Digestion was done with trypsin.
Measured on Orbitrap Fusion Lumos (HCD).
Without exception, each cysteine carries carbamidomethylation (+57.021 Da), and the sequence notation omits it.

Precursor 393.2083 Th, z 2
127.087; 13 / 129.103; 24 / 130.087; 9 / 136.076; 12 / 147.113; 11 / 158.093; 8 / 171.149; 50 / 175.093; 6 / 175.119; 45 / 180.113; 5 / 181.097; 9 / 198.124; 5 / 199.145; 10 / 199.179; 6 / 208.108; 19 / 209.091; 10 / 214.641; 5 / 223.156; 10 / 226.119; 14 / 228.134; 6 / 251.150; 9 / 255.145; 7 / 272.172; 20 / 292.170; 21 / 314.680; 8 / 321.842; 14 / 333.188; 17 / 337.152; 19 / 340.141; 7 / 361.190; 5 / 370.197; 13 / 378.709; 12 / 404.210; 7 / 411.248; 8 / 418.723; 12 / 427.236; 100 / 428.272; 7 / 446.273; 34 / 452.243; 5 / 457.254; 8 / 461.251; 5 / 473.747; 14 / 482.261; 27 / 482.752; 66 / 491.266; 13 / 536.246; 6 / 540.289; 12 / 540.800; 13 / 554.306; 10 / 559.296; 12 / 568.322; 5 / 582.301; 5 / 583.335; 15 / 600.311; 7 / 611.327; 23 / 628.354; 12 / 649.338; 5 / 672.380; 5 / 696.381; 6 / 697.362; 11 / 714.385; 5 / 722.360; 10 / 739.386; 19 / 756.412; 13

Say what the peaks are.
y1-NH3 158.09, a2 175.09, y1 175.12, y5^2+ 292.17, y3 333.19, b3 340.14, y4 446.27, y5 583.34

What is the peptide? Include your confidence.
AMHLASR (confidence 0.95)

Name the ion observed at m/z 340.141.
The peak at m/z 340.141 belongs to b3, i.e. the first 3 residues (AMH), charge 1+.

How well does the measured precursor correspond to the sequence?
That is an error of +0.8 ppm, since the calculated m/z is 393.2080.

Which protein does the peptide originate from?
Pyrophosphate--fructose 6-phosphate 1-phosphotransferase (pfp, Q2RJ41), residues 297 to 303 (other genes whose proteins hold it: 1).